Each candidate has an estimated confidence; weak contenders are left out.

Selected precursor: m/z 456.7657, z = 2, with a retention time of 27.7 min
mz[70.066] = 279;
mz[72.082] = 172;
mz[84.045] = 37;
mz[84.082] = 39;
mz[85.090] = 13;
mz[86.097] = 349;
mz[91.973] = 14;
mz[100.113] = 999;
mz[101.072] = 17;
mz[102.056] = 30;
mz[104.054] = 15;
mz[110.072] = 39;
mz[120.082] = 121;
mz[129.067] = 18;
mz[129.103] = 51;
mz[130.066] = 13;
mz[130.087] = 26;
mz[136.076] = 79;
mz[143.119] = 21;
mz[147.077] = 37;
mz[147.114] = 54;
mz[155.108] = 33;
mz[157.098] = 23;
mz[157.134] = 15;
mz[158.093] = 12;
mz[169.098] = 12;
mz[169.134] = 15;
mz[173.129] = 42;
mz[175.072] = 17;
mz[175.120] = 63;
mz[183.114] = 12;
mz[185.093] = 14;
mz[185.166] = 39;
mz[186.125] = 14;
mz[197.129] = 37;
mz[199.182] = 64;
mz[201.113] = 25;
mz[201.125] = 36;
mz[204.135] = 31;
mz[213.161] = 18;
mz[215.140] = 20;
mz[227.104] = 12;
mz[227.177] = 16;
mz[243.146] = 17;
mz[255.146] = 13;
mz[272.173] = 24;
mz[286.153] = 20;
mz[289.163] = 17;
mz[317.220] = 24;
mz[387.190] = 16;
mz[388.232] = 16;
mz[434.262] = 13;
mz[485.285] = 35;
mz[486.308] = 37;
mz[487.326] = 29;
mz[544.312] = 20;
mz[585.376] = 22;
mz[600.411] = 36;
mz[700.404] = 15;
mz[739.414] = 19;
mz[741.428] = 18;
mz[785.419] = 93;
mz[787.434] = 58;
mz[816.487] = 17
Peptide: TPEVTPLR (prob. 0.60); alternatively another sequence or form (prob. 0.40)
Ion assignments: P immonium 70.07; V immonium 72.08; E-H2O immonium 84.05; L/I immonium 86.10; E immonium 102.06; y1-NH3 158.09; y1 175.12; y4 486.31; y5 585.38

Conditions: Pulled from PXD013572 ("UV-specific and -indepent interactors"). Source species: Homo sapiens. The enzyme used for digestion was trypsin. Spectra were recorded on Q Exactive using HCD fragmentation.